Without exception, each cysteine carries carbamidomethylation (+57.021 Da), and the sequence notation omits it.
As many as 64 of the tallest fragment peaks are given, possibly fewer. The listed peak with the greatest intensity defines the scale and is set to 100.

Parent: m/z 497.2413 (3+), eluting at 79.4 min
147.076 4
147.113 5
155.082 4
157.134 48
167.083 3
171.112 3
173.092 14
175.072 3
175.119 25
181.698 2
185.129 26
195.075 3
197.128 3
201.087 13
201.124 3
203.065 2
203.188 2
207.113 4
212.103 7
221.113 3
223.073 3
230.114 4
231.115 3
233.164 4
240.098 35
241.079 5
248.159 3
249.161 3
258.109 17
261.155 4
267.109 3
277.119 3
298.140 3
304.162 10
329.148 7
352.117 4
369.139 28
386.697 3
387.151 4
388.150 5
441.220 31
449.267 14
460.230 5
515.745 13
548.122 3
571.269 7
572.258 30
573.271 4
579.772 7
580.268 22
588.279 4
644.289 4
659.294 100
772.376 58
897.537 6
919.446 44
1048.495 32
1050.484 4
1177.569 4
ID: LAEQEFLSMHER
How sure: 99%
Mods: none; Elemental formula: C64H100N18O21S; Precursor mass error: -0.7 ppm; Bond coverage: 9 of 11; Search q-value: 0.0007; Order not fixed by the main ion series: L1-A2, E3-Q4
Fragment matches: y1+ = 175.12; y2+ = 304.16; y3+ = 441.22; y3++ = 221.11; y4+ = 572.26; y5+ = 659.29; y6+ = 772.38; y6++ = 386.70; y7+ = 919.45; y7++ = 460.23; y8+ = 1048.50; b2+ = 185.13; b5+ = 571.27; y8-H2O++ = 515.75; y9-H2O++ = 579.77; y9-NH3++ = 580.27; y10-H2O++ = 644.29; a2+ = 157.13; internal AE-CO = 173.09; internal AE = 201.09; internal LS = 201.12; internal EQ-CO = 230.11; internal EQ-H2O = 240.10; internal EQ = 258.11; internal HE = 267.11; internal EF = 277.12; internal AEQ = 329.15; internal EQE-H2O = 369.14; internal EQE = 387.15

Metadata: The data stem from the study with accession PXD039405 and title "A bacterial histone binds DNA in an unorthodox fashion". Proteolytic enzyme: trypsin. The peptide ions were fragmented by HCD.